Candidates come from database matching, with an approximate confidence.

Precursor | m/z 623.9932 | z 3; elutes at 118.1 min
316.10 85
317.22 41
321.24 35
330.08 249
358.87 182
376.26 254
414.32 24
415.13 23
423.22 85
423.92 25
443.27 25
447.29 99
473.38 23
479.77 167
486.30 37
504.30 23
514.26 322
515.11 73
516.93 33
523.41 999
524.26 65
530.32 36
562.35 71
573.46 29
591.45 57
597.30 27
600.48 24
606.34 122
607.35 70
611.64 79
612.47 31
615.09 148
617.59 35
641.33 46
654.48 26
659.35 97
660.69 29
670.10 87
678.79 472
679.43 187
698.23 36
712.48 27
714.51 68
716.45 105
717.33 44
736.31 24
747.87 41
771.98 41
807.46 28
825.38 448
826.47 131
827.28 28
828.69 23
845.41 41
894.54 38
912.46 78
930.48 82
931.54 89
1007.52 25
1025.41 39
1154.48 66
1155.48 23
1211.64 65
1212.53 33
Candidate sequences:
  VDIDAPDVSIEGPDAK(tmt) [0.99]
Modified residues: a TMT 6/10/11-plex tag on K16 | Theoretical neutral mass: 1868.9570 Da | Precursor mass error: +0.4 ppm | Intensity explained: 75% | Backbone bonds with an ion: 12 of 15 | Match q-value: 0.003 | From protein: Neuroblast differentiation-associated protein AHNAK (AHNAK, Q09666) | Taxon: Homo sapiens | Order taken from the database: V1-D2, P6-V8
Fragment matches: 523.41 (y8^2), 678.79 (y11^2), 825.38 (b8), 514.26 (b5), 376.26 (y1), 330.08 (y4^2), 358.87 (y5^2), 479.77 (y7^2), 826.47 (b8 13C), 606.34 (b12^2), 716.45 (y5), 447.29 (y2), 659.35 (y4), 670.10 (y11-H2O^2), 423.22 (y6^2), 912.46 (b9), 515.11 (b5 13C), 562.35 (y3), 714.51 (y12^2), 1154.48 (b11), 1211.64 (b12), 717.33 (y5 13C), 845.41 (y6), 747.87 (b15^2), 771.98 (y13^2), 486.30 (a5), 1212.53 (b12 13C), 712.48 (b14^2), 597.30 (b12-H2O^2), 1007.52 (b10-H2O), 443.27 (b4), 504.30 (b10-H2O^2), 828.69 (y14^2), 1155.48 (b11 13C)

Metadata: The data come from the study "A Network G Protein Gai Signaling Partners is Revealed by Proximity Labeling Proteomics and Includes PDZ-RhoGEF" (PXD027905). The sample was obtained from Homo sapiens. Peptides were produced with trypsin as the protease. The measurements used Orbitrap Fusion as the mass spectrometer and CID for fragmentation. Fragment masses are of low resolution, good to about 0.5 m/z.